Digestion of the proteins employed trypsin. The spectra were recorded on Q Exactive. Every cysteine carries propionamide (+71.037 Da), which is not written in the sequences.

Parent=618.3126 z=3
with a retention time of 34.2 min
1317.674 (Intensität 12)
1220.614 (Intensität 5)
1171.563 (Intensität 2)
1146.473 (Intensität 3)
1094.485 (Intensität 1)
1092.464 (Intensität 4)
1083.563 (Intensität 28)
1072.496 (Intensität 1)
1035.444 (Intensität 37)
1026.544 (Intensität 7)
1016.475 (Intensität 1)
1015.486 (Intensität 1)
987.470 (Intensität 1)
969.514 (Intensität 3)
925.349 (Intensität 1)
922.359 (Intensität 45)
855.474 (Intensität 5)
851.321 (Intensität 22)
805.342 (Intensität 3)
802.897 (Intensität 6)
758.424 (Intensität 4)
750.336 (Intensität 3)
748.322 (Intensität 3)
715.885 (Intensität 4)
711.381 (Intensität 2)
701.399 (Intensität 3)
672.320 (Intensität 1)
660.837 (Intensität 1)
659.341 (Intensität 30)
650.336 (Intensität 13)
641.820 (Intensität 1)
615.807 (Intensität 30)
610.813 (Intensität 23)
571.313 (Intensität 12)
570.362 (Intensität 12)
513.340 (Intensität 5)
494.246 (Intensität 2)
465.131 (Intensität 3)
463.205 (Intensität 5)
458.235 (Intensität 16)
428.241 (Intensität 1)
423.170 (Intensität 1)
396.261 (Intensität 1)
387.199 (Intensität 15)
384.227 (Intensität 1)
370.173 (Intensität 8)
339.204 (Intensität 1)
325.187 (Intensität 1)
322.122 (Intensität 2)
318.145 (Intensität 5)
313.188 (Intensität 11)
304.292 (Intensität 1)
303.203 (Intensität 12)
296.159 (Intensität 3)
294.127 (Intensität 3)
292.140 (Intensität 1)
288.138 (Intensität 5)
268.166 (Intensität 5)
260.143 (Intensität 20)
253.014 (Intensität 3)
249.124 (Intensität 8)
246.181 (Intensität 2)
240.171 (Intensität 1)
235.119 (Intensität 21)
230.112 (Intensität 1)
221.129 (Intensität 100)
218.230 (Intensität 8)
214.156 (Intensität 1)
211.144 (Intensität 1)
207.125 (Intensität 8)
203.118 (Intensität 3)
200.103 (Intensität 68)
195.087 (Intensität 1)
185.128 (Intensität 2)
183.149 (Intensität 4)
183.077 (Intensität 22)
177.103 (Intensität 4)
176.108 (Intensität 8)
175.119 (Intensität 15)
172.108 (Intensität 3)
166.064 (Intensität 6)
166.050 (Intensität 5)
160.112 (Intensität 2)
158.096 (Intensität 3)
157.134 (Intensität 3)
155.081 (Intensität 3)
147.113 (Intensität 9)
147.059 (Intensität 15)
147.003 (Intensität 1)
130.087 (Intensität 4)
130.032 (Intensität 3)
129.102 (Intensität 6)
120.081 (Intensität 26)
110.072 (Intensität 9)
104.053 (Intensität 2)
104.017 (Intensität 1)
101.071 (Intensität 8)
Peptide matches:
* TFCIPHGGGGPGMGPIGVK, 99%
Mods: only the fixed ones | Calculated monoisotopic mass: 1851.9124 Da | Mass error: +1.9 ppm | Backbone bonds with an ion: 15 of 18 | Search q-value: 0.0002 | Neutral mass: 1851.916 Da | Residues whose order the peaks leave open: T1-F2, P15-I16
Interpreted peaks: Imm-M 104.053 | Imm-H 110.072 | Imm-F 120.081 | y1-H2O+ 129.102 | y1-NH3+ 130.087 | y1+ 147.113 | a2+ 221.129 | y2+ 246.181 | b2+ 249.124 | internal GPI 268.166 | internal PHG 292.140 | y3+ 303.203 | internal GPIG 325.187 | b3+ 423.170 | y9++ 428.241 | internal PHGGGG 463.205 | y5+ 513.340 | y6+ 570.362 | y14++ 610.813 | y15++ 659.341 | y7+ 701.399 | y16++ 715.885 | y8+ 758.424 | y9+ 855.474 | y11+ 969.514 | y12+ 1026.544 | y13+ 1083.563 | y14+ 1220.614 | y15+ 1317.674